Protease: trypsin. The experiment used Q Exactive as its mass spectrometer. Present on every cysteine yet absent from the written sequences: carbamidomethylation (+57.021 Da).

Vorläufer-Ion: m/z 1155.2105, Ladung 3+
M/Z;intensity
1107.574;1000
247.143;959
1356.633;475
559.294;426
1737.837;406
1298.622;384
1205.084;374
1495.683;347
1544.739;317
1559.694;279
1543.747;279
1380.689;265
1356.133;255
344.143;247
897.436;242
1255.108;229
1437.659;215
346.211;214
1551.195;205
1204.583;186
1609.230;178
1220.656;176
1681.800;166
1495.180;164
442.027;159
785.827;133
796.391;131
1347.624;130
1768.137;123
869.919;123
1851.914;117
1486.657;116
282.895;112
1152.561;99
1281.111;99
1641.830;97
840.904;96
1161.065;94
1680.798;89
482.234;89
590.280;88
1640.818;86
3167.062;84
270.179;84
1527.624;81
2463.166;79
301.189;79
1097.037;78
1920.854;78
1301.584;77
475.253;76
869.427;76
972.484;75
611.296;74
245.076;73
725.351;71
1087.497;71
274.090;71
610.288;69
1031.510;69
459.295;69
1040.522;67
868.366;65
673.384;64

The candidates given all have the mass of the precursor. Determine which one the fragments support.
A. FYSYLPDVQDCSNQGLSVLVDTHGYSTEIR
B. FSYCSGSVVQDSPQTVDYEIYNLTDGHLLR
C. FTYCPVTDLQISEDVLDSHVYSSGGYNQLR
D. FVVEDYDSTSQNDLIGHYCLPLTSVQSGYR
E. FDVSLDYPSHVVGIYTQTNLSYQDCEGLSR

D
b and y ions that find a matching peak: 0 for A, 0 for B, 1 for C, 27 for D and 1 for E.

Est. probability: 99%
Ion assignments:
| m/z | ion |
|---|---|
| 482.234 | y4 |
| 610.288 | y5 |
| 796.391 | y7 |
| 897.436 | y8 |
| 1107.574 | y10 |
| 1220.656 | y11 |
| 1380.689 | y12 |
| 1543.747 | y13 |
| 1680.798 | y14 |
| 840.904 | y14(2+) |
| 1737.837 | y15 |
| 1097.037 | y19(2+) |
| 1161.065 | y20(2+) |
| 1204.583 | y21(2+) |
| 1255.108 | y22(2+) |
| 1298.622 | y23(2+) |
| 1356.133 | y24(2+) |
| 1437.659 | y25(2+) |
| 1495.180 | y26(2+) |
| 1559.694 | y27(2+) |
| 1609.230 | y28(2+) |
| 247.143 | b2 |
| 346.211 | b3 |
| 475.253 | b4 |
| 590.280 | b5 |
| 868.366 | b7 |
| 1920.854 | b17 |
| 1031.510 | y18-NH3(2+) |
| 1152.561 | y20-NH3(2+) |
| 1347.624 | y24-NH3(2+) |
| 1486.657 | y26-NH3(2+) |
| 1551.195 | y27-NH3(2+) |
| 245.076 | int. ED |
| 344.143 | int. VED |
| 1205.084 | y21(2+) isotope |
| 1356.633 | y24(2+) isotope |
| 1495.683 | y26(2+) isotope |
| 1544.739 | y13 isotope |
| 1681.800 | y14 isotope |